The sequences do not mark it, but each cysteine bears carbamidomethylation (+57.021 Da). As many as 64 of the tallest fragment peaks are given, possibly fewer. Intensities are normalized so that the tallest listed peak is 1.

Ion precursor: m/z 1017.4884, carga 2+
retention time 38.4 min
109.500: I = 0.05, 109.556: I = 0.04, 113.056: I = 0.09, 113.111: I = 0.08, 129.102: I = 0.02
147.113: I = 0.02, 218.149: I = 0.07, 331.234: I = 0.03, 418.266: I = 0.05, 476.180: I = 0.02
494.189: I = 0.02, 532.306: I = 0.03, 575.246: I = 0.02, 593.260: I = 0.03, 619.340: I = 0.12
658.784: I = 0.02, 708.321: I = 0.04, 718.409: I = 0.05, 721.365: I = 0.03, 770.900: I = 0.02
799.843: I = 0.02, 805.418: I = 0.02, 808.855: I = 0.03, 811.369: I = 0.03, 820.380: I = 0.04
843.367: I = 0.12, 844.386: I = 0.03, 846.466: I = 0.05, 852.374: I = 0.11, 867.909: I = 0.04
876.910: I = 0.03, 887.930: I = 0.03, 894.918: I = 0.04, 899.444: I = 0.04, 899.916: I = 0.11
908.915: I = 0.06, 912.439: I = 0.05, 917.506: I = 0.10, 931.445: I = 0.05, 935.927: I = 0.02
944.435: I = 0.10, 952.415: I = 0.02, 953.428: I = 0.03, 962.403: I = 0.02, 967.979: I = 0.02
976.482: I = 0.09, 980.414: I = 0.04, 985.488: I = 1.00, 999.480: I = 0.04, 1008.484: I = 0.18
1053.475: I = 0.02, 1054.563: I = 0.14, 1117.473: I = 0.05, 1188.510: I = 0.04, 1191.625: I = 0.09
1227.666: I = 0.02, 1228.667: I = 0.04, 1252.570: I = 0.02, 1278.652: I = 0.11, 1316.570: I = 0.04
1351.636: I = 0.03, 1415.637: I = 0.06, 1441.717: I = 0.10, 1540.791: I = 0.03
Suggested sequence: ATSSM[Oxidation]VYSHHAQVSNSIAK
Probability: 0.99
Monoisotopic mass: 2032.9636 Da | Matched intensity: 78% | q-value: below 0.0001 | Observed mass: 2032.962 Da | Residues the ladder does not order: A1-T2, S4-M5
Identified fragments: {"147.113": "y1", "218.149": "y2", "331.234": "y3", "418.266": "y4", "532.306": "y5", "619.340": "y6", "718.409": "y7", "846.466": "y8", "917.506": "y9", "1054.563": "y10", "1191.625": "y11", "1278.652": "y12", "1441.717": "y13", "721.365": "y13^2", "1540.791": "y14", "770.900": "y14^2", "887.930": "y16^2", "931.445": "y17^2", "494.189": "b5", "593.260": "b6", "980.414": "b9", "1117.473": "b10", "1188.510": "b11", "1316.570": "b12", "658.784": "b12^2", "1415.637": "b13", "708.321": "b13^2", "808.855": "b15^2", "852.374": "b16^2", "908.915": "b17^2", "944.435": "b18^2", "129.102": "y1-H2O", "899.444": "y17-CH4SO^2", "476.180": "b5-H2O", "575.246": "b6-H2O", "962.403": "b9-H2O", "1053.475": "b10-CH4SO", "1252.570": "b12-CH4SO", "1351.636": "b13-CH4SO", "899.916": "b17-H2O^2", "935.927": "b18-NH3^2", "952.415": "a9", "985.488": "prec-CH4SO^2", "1008.484": "prec-H2O^2"}

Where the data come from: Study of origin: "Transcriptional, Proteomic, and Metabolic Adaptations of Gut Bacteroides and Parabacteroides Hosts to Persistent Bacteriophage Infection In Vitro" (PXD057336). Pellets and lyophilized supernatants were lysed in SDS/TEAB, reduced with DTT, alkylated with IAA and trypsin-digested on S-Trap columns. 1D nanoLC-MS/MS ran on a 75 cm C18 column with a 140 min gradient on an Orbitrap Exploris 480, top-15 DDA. Protein digestion was performed with trypsin. The mass spectrometer used was Orbitrap Exploris 480, with HCD as the fragmentation method.